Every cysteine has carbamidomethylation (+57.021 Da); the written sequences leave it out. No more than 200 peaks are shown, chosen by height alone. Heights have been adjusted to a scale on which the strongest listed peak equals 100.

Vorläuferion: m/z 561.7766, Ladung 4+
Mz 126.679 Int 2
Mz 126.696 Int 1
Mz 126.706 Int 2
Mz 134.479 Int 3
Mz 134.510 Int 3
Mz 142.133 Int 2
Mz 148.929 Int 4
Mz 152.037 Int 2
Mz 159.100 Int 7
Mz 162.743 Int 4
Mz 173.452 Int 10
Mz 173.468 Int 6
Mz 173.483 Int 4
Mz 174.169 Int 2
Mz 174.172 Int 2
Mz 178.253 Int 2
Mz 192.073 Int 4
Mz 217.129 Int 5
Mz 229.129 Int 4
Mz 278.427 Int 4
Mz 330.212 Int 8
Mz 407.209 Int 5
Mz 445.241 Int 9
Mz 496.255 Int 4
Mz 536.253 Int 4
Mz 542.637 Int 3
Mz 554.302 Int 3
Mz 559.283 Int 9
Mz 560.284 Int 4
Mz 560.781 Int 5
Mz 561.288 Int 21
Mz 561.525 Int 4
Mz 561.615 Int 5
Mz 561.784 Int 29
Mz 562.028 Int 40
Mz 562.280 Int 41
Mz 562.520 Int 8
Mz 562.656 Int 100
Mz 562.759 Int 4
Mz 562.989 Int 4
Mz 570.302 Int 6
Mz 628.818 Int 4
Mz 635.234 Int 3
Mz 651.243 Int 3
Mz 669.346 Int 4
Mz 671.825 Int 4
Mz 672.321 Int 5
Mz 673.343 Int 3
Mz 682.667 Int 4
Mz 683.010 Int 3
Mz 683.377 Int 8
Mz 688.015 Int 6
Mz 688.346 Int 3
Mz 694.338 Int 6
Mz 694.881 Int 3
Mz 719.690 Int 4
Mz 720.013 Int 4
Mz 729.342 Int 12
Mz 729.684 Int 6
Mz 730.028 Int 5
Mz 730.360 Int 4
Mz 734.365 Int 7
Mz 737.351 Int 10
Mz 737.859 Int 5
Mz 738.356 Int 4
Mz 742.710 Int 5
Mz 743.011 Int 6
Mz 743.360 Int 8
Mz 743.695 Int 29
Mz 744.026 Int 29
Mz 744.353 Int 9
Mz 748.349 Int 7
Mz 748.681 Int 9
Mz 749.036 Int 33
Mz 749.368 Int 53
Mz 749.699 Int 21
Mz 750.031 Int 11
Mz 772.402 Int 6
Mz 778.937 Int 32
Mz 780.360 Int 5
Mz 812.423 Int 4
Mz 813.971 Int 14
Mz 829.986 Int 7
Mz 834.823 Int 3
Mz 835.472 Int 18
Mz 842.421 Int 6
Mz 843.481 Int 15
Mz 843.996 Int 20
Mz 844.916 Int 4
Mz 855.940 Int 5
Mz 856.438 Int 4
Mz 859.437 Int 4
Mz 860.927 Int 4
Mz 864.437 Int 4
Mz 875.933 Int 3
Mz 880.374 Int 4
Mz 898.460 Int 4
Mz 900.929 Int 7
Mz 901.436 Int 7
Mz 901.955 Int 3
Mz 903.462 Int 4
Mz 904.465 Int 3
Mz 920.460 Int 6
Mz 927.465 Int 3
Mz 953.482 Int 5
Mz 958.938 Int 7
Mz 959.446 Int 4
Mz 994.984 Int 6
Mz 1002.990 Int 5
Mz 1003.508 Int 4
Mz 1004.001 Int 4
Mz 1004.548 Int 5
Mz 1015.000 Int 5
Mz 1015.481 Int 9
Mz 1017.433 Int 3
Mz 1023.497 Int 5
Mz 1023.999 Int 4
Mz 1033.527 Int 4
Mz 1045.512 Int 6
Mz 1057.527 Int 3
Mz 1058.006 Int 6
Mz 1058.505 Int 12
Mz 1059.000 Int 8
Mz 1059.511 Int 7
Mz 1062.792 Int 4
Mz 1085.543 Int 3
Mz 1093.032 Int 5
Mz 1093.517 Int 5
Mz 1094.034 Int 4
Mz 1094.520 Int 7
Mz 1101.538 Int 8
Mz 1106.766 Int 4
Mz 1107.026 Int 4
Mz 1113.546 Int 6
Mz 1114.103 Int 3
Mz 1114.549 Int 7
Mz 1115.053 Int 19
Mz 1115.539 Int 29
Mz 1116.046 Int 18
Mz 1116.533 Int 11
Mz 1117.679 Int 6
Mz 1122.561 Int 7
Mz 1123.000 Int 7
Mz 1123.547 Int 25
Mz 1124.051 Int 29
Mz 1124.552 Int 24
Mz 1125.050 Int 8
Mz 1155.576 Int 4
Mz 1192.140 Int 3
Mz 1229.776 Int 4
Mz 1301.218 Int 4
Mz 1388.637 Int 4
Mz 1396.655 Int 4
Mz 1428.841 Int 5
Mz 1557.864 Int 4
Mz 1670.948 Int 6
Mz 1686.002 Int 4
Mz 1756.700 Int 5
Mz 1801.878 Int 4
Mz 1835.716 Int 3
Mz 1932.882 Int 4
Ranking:
#1 AQLDNKTDSTGTHSLYTTYK, 0.90
PTMs: none
Elemental formula: C96H150N26O36
Matched intensity: 9%
Species: Mus musculus
Peak assignments: 217.129 (c2+), 330.212 (c3+), 445.241 (c4+), 496.255 (z4+), 559.283 (c5+), 560.284 (c5+ isotope), 671.825 (z12++), 672.321 (z12++ isotope), 719.690 (z19+++), 772.402 (z6+), 859.437 (z7+), 900.929 (z16++), 901.436 (z16++ isotope), 903.462 (c8+), 904.465 (c8+ isotope), 1015.000 (z18++), 1058.006 (c19++), 1058.505 (c19++ isotope), 1059.000 (c19++ 2nd isotope), 1059.511 (c19++ 3rd isotope), 1155.576 (z10+H+)

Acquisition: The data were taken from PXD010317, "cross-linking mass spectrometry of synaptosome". Origin (species): Mus musculus. Conditions of this sample: run type: fraction series; strain: C57BL/6; material: cerebellum; extract: synaptosome fraction; treatment: DSSO cross-linking; fraction: SCX fraction 17. The peptides come from proteins digested with trypsin. The peptide ions were fragmented by ETD; the mass spectrometer was LTQ Orbitrap Elite.